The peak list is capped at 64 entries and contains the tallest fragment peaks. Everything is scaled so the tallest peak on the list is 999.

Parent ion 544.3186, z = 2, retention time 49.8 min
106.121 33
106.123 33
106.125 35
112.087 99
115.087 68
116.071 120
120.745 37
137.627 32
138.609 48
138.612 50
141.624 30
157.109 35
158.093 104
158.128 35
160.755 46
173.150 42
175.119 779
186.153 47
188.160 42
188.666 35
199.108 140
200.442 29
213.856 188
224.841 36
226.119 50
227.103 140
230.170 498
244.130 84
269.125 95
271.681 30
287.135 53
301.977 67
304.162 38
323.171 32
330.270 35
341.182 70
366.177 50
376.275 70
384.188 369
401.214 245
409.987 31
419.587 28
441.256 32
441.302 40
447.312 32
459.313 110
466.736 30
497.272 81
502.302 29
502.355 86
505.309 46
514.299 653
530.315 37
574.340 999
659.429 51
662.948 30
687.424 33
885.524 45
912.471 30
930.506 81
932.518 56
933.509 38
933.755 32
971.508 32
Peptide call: K(+229.16)TDIPER
Probability: 40%
Not ruled out: (+229.16)-KTDIPER - 30%
Same sequence; the site is what is uncertain.
Peak identities under the best match: 175.119 (y1) | 304.162 (y2) | 401.214 (y3) | 514.299 (y4) | 459.313 (b2) | 574.340 (b3) | 687.424 (b4) | 157.109 (y1-18) | 158.093 (y1-17) | 287.135 (y2-17) | 384.188 (y3-17) | 497.272 (y4-17) | 441.302 (b2-18) | 330.270 (a1) | 659.429 (a4) | 199.108 (int PE-28) | 227.103 (int PE) | 112.087 (imm(R-17)) | 230.170 (whole tag)

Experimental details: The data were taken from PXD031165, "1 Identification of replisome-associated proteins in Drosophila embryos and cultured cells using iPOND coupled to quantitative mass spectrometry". Taxonomy: Drosophila melanogaster. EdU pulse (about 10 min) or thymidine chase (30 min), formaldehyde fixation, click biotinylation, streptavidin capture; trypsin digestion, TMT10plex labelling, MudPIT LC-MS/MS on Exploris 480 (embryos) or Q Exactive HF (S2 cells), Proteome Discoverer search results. Sample details: material: whole embryos; time: 3-5 h after egg laying (post-MZT); extract: iPOND streptavidin pull-down of EdU-labelled nascent chromatin; multiplexed conditions: EdU pulse and thymidine chase replicates. The protease here was trypsin. Frag. method: HCD.